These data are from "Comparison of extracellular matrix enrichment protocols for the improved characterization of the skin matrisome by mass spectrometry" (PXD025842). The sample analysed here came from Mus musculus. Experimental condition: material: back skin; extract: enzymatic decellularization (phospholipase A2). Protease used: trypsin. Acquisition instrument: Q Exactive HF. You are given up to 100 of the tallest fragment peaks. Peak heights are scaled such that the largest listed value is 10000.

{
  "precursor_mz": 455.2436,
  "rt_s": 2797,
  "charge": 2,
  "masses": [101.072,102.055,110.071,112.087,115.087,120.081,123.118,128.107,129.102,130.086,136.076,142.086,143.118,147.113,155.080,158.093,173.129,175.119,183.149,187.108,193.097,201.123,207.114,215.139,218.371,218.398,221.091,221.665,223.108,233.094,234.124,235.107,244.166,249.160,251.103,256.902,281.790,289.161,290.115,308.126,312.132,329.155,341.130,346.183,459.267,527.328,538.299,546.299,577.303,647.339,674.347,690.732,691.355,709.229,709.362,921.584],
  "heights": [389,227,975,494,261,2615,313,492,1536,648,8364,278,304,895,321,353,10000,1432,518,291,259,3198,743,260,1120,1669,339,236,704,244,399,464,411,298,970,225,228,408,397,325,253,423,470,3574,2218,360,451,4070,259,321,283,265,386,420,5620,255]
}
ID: SLYSLGGGR [very strong, 99%]
Molecular formula: C39H64N12O13 | Theoretical neutral mass: 908.4716 Da | Error: +1.2 ppm | Explained intensity: 67% | Bonds covered: 6 of 8 | Protein match: Keratin, type II cytoskeletal 71 (Krt71, Q9R0H5) | Protein positions: 46-54 | Protein's organism: Mus musculus
Annotated peaks: R-NH3 immonium = 112.09, Y immonium = 136.08, y1-NH3 = 158.09, a2 = 173.13, y1 = 175.12, b2 = 201.12, int(YS-CO) = 223.11, int(YS-H2O) = 233.09, int(YS) = 251.10, y3 = 289.16, y4-NH3 = 329.16, y4 = 346.18, y5 = 459.27, y6 = 546.30, y7-H2O = 691.36, y7 = 709.36